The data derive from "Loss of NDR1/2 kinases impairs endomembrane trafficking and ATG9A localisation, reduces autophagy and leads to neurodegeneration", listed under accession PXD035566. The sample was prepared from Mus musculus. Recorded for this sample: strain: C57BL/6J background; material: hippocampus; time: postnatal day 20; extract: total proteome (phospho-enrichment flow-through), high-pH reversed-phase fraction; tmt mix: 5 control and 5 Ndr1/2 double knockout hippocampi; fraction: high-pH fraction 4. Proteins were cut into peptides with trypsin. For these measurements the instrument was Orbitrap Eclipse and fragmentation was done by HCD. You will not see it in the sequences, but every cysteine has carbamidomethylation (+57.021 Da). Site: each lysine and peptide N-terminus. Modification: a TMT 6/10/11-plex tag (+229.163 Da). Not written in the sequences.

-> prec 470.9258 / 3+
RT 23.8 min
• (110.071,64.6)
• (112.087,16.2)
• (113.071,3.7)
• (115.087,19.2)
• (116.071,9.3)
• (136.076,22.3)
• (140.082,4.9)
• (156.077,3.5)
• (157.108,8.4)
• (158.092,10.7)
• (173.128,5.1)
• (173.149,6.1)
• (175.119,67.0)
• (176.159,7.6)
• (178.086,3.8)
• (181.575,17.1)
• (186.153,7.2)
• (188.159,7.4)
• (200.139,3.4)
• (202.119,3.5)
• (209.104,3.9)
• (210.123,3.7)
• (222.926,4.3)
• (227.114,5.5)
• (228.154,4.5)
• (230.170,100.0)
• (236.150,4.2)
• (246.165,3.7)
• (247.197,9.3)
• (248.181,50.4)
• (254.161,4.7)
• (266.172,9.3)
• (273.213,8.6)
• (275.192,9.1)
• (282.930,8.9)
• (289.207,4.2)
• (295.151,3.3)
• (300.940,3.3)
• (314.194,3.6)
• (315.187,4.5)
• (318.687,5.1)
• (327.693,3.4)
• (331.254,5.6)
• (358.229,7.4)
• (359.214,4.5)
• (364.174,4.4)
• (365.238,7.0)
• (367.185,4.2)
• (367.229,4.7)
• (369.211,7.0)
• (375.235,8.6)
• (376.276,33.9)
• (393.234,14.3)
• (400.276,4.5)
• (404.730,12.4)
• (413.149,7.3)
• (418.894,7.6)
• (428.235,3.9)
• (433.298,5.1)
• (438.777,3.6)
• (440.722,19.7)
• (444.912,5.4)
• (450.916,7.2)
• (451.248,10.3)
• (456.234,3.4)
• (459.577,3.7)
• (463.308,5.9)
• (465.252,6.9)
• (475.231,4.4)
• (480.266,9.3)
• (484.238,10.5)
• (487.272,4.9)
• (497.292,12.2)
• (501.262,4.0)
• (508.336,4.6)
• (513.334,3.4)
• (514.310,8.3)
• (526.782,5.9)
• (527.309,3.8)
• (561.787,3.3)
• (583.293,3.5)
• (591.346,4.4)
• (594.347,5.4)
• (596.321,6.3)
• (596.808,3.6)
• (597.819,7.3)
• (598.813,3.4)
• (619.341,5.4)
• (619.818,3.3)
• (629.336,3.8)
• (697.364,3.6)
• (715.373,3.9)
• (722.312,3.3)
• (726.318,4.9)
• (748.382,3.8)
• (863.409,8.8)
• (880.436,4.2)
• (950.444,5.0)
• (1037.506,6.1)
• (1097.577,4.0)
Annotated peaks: [(112.087, "imm R-NH3"), (136.076, "imm Y"), (157.108, "y1-H2O+"), (158.092, "y1-NH3+"), (175.119, "y1+"), (230.170, "whole tag"), (266.172, "y4++"), (314.194, "y2-NH3+"), (318.687, "b3++"), (365.238, "a1+"), (393.234, "b1+"), (440.722, "b5++"), (465.252, "precursor-NH3+++"), (475.231, "b6-H2O++"), (480.266, "b2+"), (484.238, "b6++"), (501.262, "y8-NH3++"), (514.310, "y4-NH3+"), (619.341, "b3-NH3+"), (629.336, "y5-NH3+"), (748.382, "b4-NH3+"), (863.409, "b5-NH3+"), (880.436, "b5+"), (950.444, "b6-NH3+")]
Ranked matches:
- YSREDSIRR (prob. 99%)
Mass error: -1.6 ppm
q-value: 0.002
Protein: Pleckstrin and Sec7 domain containing 3 (Psd3, Q8C0E9)
Location: 23-31
Species: Mus musculus
Stretches of unproven order: E4-D5, I7-R8